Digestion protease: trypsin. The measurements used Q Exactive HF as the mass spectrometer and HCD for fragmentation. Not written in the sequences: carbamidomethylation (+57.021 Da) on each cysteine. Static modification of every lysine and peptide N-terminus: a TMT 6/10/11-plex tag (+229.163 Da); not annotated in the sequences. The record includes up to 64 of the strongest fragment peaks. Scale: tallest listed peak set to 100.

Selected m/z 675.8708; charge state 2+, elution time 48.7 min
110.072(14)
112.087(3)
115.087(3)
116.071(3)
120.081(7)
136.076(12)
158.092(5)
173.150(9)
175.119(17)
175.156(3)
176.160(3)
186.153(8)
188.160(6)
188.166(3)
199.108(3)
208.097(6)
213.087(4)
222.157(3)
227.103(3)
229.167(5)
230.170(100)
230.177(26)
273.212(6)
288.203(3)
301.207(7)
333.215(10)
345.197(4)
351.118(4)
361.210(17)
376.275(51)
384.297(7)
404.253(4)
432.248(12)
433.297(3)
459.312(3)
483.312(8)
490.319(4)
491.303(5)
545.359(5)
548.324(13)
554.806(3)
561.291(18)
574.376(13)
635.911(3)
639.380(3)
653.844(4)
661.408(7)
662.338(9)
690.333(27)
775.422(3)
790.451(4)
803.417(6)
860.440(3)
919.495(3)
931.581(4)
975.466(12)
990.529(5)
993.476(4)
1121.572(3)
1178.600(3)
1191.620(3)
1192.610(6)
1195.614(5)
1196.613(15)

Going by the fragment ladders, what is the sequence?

The 2+ precursor at m/z 675.8708 corresponds to a neutral mass of 1349.727 Da.

y ladder, read from the C-terminal end, beginning with water plus a proton (19.018):
y1 376.275: +357.257 = K(+229.16)
y2 491.303: +115.028 = D
y3 548.324: +57.021 = G
y4 661.408: +113.084 = L/I
y5 790.451: +129.043 = E
y6 919.495: +129.044 = E
y7 990.529: +71.034 = A
MH+ minus the last y ion: 360.21 = M with the terminal +229.16

b series (read from the N-terminus; start 1.007, a proton):
b1 361.210: +360.203 = M with the terminal +229.16
b2 432.248: +71.038 = A
b3 561.291: +129.043 = E
b4 690.333: +129.042 = E
b5 803.417: +113.084 = L/I
b6 860.440: +57.023 = G
b7 975.466: +115.026 = D
The whole peptide (MH+ - H2O) lies 357.26 above the last b ion, matching K(+229.16)

The matched sequence, MAEEIGDK, has a theoretical mass of 1349.727 Da. Telling L from I takes more than these masses.

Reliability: 99%
Peaks accounted for:
cleaved tag: 230.170
a1+: 333.215
b1+: 361.210
y1+: 376.275
a2+: 404.253
b2+: 432.248
y2+: 491.303
y3+: 548.324
b3+: 561.291
y4+: 661.408
a4+: 662.338
b4+: 690.333
a5+: 775.422
y5+: 790.451
b5+: 803.417
b6+: 860.440
y6+: 919.495
b7+: 975.466
y7+: 990.529